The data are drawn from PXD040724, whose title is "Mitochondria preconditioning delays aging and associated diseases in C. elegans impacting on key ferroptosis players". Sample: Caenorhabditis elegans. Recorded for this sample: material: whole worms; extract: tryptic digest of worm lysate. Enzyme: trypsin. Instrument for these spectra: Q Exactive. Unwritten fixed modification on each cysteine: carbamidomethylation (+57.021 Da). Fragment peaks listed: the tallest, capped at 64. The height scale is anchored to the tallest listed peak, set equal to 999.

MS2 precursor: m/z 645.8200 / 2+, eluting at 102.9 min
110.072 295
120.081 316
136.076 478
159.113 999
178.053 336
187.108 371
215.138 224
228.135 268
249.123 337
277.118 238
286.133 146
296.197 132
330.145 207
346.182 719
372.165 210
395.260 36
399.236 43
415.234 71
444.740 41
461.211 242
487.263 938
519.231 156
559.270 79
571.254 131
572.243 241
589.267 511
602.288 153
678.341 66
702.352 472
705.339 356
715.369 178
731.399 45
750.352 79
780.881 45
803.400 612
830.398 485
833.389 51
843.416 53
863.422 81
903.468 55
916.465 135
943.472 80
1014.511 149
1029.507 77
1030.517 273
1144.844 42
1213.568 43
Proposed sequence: EFAIDLDPNTR (prob. 99%)
Modified residues: none; Formula: C56H87N15O20; Precursor error: +0.2 ppm; Explained intensity: 27%; Bond coverage: 6 of 10; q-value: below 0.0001; Source protein: Ubiquitin carboxyl-terminal hydrolase ubh-4 (ubh-4, Q09444); Residues: 111-121; Observed mass: 1289.625 Da; Order not fixed by the main ion series: E1-F2, P8-R11
Annotation: 487.263 y4 | 602.288 y5 | 715.369 y6 | 830.398 y7 | 943.472 y8 | 1014.511 y9 | 277.118 b2 | 330.145 b3-H2O | 249.123 a2 | 120.081 immonium F
Probable co-eluting peptide: SVYAHFPINVTLQDGNR/3 at m/z 644.33, with 187.108 b2 | 346.182 y3 | 461.211 y4 | 589.267 y5 | 702.352 y6 | 803.400 y7 | 1029.507 b9